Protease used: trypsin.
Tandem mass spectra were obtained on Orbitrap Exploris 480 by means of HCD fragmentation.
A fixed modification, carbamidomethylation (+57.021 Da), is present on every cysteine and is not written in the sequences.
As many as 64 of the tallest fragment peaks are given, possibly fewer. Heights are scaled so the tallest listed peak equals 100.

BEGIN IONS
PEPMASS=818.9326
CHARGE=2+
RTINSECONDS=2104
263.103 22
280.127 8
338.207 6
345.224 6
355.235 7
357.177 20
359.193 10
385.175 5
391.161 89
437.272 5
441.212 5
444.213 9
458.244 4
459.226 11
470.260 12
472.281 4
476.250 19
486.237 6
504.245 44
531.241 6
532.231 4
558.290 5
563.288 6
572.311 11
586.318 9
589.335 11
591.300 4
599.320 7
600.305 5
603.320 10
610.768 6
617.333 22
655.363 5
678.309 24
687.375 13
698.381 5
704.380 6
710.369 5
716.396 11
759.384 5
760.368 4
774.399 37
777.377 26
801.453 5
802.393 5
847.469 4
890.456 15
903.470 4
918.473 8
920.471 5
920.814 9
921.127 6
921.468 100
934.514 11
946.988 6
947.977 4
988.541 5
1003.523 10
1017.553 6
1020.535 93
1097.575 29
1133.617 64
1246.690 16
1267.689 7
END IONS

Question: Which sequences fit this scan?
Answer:
#1 FDQLLVFSTNLDPK, 99%

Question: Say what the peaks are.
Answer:
mz,ion
921.468,y8
1020.535,y9
391.161,b3
1133.617,y10
504.245,b4
774.399,y7
617.333,b5
263.103,b2
357.177,int(DQL)
476.250,a4
1246.690,y11
687.375,y6
470.260,int(DQLL)
589.335,a5
716.396,b6
359.193,y3
586.318,y5
355.235,int(QLL)
599.320,b5-H2O
486.237,b4-H2O
600.305,b5-NH3
698.381,b6-H2O
472.281,y4